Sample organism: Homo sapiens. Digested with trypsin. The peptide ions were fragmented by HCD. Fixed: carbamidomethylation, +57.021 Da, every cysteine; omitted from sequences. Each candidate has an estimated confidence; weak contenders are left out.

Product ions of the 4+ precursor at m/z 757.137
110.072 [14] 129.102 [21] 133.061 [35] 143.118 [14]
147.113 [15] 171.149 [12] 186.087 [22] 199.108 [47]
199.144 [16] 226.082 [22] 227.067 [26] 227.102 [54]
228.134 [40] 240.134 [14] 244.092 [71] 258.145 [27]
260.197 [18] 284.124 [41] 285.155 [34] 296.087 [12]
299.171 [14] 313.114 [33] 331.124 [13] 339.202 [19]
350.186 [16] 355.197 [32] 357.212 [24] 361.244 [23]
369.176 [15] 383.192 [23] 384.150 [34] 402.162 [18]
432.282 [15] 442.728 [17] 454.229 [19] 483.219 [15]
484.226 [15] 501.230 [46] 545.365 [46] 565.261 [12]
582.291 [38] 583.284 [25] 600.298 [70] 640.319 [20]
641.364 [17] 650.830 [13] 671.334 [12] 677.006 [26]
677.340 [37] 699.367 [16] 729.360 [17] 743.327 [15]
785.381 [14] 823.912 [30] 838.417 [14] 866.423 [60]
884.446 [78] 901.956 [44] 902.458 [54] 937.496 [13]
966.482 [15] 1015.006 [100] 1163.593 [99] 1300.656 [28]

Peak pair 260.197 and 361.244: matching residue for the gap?
The gap equals 101.047 and corresponds to threonine (T), which has a residue mass of 101.048.

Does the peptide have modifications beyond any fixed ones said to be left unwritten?
Negative.

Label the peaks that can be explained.
147.11,y1+ +K
260.20,y2+ +L
361.24,y3+ +T
432.28,y4+ +A
545.37,y5+ +L
937.50,y8+ +NYD
1163.59,y10+ +PE
1300.66,y11+ +H
650.83,y11++
823.91,y14++ +AFQ
901.96,y16++ +GV
966.48,y17++ +E
1015.01,y18++ +P
677.01,y18+++
244.09,b2+ +DQ
331.12,b3+ +S
402.16,b4+ +A
501.23,b5+ +V
600.30,b6+ +V
699.37,b7+ +V
884.45,b9+ +QG
129.10,y1-H2O+
226.08,b2-H2O+
227.07,b2-NH3+
313.11,b3-H2O+
384.15,b4-H2O+
483.22,b5-H2O+
171.15,internal-VV-CO
186.09,internal-QG
199.11,internal-PE-CO
199.14,internal-VV
227.10,internal-PE
228.13,internal-VQ
240.13,internal-SAV-H2O
258.15,internal-SAV
284.12,internal-PEG
285.16,internal-VQG
299.17,internal-QGL
357.21,internal-SAVV
383.19,internal-PEGV
454.23,internal-PEGVA
110.07,Imm-H
677.34,y18+++ 13C
902.46,y16++ 13C

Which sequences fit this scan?
DQSAVVVQGLPEGVAFQHPENYDLATLK (99%)

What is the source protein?
General transcription factor II-I repeat domain-containing protein 2A (GTF2IRD2, Q86UP8), residues 139 to 166 (shared; other genes: 1).